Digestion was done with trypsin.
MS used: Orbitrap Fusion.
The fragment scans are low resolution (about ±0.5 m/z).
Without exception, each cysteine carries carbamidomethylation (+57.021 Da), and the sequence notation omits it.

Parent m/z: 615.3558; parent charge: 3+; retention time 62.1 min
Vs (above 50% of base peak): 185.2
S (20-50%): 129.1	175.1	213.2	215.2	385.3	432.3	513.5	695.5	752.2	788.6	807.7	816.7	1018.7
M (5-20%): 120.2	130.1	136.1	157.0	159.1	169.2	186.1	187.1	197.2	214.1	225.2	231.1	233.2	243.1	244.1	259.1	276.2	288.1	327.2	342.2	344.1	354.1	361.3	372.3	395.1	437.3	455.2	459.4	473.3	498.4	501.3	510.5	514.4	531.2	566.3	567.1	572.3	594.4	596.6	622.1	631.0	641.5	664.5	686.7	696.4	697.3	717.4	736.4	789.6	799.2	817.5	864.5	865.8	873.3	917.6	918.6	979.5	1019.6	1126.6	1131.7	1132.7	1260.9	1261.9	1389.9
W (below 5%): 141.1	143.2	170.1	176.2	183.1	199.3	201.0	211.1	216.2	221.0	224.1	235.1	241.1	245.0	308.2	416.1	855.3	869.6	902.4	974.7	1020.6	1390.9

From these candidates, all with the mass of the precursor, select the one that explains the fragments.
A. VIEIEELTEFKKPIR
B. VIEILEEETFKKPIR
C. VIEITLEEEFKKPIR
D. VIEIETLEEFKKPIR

A, VIEIEELTEFKKPIR. Matching the b and y ions to the spectrum gives 22 for A, 17 for B, 17 for C and 19 for D.

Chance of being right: 99%
Annotation:
175.1,y1
385.3,y3
513.5,y4
641.5,y5
788.6,y6
917.6,y7
459.4,y7^2
1018.7,y8
1131.7,y9
1260.9,y10
631.0,y10^2
1389.9,y11
695.5,y11^2
752.2,y12^2
816.7,y13^2
873.3,y14^2
213.2,b2
342.2,b3
455.2,b4
622.1,y10-18^2
686.7,y11-18^2
807.7,y13-18^2
437.3,b4-18
185.2,a2
566.3,y9^2 or b5-18
120.2,immonium F
789.6,y6 iso1
918.6,y7 iso1
1019.6,y8 iso1
1132.7,y9 iso1
1261.9,y10 iso1
1390.9,y11 iso1